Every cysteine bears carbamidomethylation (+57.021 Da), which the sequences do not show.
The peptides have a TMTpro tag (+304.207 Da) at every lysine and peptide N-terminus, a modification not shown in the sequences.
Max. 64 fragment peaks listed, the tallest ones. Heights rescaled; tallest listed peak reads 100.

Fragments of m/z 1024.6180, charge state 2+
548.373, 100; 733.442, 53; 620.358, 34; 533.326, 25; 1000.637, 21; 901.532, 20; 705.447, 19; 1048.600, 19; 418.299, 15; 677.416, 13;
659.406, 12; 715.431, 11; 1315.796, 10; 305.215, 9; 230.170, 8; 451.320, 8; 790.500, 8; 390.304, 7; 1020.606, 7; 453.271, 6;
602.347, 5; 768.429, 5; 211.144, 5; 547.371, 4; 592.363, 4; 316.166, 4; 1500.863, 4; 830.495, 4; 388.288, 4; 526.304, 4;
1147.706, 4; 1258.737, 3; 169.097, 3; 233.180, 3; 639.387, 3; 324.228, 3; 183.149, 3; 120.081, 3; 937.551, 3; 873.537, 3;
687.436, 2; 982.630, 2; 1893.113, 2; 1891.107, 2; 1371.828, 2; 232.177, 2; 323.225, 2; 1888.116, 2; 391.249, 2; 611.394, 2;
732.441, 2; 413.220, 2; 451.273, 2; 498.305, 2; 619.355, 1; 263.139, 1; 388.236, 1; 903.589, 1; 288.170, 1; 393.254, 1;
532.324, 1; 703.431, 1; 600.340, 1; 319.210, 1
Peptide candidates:
- IDSLPAFPLLEPK | 99%
Modifications: only the fixed ones
Chemical formula: C85[13C]14H160N16[15N]4O25
Error: -0.0 ppm
Bonds covered: 12 of 12
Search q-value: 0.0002
Protein match: TATA box-binding protein-associated factor RNA polymerase I subunit C (TAF1C, Q15572)
Organism: Homo sapiens
Precursor neutral mass: 2047.221 Da
Stretches of unproven order: none
Identified fragments:
548.373, 100 <y(2)>; 733.442, 53 <b(4)>; 620.358, 34 <b(3)>; 533.326, 25 <b(2)>; 1000.637, 21 <y(6)>; 901.532, 20 <b(6)>; 705.447, 19 <a(4)>; 1048.600, 19 <b(7)>; 418.299, 15 <b(1)>; 677.416, 13 <y(3)>;
659.406, 12 <y(3)-H2O>; 715.431, 11 <b(4)-H2O>; 1315.796, 10 <y(9)>; 305.215, 9 <tag ion>; 230.170, 8 <?>; 451.320, 8 <y(1)>; 790.500, 8 <y(4)>; 390.304, 7 <a(1)>; 1020.606, 7 <a(7)>; 453.271, 6 <internal PLLE>;
602.347, 5 <b(3)-H2O>; 768.429, 5 <?>; 211.144, 5 <internal LP>; 547.371, 4 <?>; 592.363, 4 <a(3)>; 316.166, 4 <internal PAF>; 1500.863, 4 <b(11)>; 830.495, 4 <b(5)>; 388.288, 4 <?>; 526.304, 4 <internal PAFPL>;
1147.706, 4 <y(7)>; 1258.737, 3 <b(9)>; 169.097, 3 <internal PA>; 233.180, 3 <?>; 639.387, 3 <internal PAFPLL>; 324.228, 3 <internal PLL>; 183.149, 3 <internal LP-CO>; 120.081, 3 <F immonium>; 937.551, 3 <?>; 873.537, 3 <a(6)>;
687.436, 2 <?>; 982.630, 2 <y(6)-H2O>; 1893.113, 2 <?>; 1891.107, 2 <?>; 1371.828, 2 <b(10)>; 232.177, 2 <?>; 323.225, 2 <?>; 1888.116, 2 <?>; 391.249, 2 <?>; 611.394, 2 <?>;
732.441, 2 <?>; 413.220, 2 <internal PAFP>; 451.273, 2 <?>; 498.305, 2 <?>; 619.355, 1 <?>; 263.139, 1 <?>; 388.236, 1 <?>; 903.589, 1 <y(5)>; 288.170, 1 <?>; 393.254, 1 <?>;
532.324, 1 <?>; 703.431, 1 <?>; 600.340, 1 <?>; 319.210, 1 <?>

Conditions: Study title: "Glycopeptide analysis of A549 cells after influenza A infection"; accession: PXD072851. Recorded for this sample: organism: Homo sapiens; influenza A virus; strain: A549; material: cells; fraction: F14. The protease used was trypsin. Which fragmentation method? HCD.